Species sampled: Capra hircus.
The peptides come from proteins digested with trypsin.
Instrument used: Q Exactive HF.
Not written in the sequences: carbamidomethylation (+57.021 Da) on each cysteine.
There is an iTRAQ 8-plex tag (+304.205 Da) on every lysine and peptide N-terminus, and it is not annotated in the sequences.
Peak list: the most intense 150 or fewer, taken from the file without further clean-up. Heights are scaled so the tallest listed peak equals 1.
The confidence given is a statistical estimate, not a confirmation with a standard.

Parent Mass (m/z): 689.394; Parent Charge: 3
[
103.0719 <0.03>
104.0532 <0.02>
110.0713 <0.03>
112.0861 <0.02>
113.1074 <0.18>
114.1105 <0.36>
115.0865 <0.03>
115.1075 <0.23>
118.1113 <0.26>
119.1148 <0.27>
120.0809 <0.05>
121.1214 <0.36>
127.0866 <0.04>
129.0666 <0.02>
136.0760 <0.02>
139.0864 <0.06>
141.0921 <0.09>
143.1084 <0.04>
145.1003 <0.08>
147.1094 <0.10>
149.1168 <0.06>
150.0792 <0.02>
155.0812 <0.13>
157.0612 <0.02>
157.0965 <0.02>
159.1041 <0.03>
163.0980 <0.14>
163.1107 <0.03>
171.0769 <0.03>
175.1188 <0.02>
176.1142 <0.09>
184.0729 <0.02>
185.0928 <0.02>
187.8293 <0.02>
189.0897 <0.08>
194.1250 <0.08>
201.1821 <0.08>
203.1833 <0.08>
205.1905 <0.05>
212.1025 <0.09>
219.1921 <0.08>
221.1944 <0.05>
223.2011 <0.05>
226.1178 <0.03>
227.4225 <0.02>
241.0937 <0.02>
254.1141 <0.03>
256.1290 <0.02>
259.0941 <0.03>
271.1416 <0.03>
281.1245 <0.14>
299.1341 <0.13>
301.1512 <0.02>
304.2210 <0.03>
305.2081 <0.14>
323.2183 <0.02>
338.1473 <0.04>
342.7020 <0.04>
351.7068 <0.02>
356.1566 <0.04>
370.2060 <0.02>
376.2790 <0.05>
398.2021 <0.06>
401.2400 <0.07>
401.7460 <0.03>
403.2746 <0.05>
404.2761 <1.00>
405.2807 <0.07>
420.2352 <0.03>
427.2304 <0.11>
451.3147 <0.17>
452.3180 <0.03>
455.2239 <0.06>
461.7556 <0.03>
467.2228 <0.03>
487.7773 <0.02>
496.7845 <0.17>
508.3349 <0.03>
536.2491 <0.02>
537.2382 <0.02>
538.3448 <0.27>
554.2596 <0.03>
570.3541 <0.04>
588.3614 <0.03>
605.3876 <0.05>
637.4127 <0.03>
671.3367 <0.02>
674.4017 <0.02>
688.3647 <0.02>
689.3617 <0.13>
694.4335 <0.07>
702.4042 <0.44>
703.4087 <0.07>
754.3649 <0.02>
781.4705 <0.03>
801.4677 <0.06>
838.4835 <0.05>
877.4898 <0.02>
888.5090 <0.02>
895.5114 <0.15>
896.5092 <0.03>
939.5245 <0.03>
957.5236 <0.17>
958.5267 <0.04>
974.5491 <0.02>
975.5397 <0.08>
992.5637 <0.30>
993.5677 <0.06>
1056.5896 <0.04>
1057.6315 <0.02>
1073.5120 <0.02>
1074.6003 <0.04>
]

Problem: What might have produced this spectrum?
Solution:
1. VPSNVSSVPGGSGVSK [99%]

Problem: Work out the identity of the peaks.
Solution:
m/z 404.2761: b1
m/z 702.4042: b4
m/z 121.1214: tag reporter
m/z 114.1105: tag reporter
m/z 992.5637: y8
m/z 538.3448: y2
m/z 119.1148: tag reporter
m/z 118.1113: tag reporter
m/z 115.1075: tag reporter
m/z 113.1074: tag reporter
m/z 957.5236: b7-H2O
m/z 451.3147: y1
m/z 496.7845: y8++
m/z 895.5114: y7
m/z 305.2081: intact tag
m/z 281.1245: int PSN-H2O
m/z 155.0812: int PG
m/z 299.1341: int PSN
m/z 212.1025: int PGG
m/z 975.5397: b7
m/z 694.4335: y4
m/z 703.4087: b4 M+1
m/z 405.2807: b1 M+1
m/z 455.2239: int PGGSGV
m/z 801.4677: b5
m/z 993.5677: y8 M+1
m/z 398.2021: int PSNV
m/z 376.2790: a1
m/z 838.4835: y6
m/z 127.0866: int PG-CO
m/z 1056.5896: b8-H2O
m/z 958.5267: b7-H2O M+1
m/z 356.1566: int PGGSG
m/z 570.3541: b3-H2O
m/z 1074.6003: b8
m/z 896.5092: y7 M+1
m/z 452.3180: y1 M+1
m/z 588.3614: b3
m/z 637.4127: y3
m/z 781.4705: y5
m/z 301.1512: int SNV
m/z 185.0928: int PS
m/z 974.5491: y8-H2O
m/z 888.5090: b6
m/z 877.4898: y7-H2O
m/z 487.7773: y8-H2O++
m/z 157.0965: int GV

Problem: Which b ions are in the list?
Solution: b1, b3, b4, b5, b6, b7 and b8.

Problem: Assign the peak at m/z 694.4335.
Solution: Ion: y4. m/z: 694.4335. Corresponds to the last 4 residues (GVSK), charge 1+.

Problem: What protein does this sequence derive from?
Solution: Endonuclease/exonuclease/phosphatase domain-containing protein (A0A452G0W8), residues 498 to 513.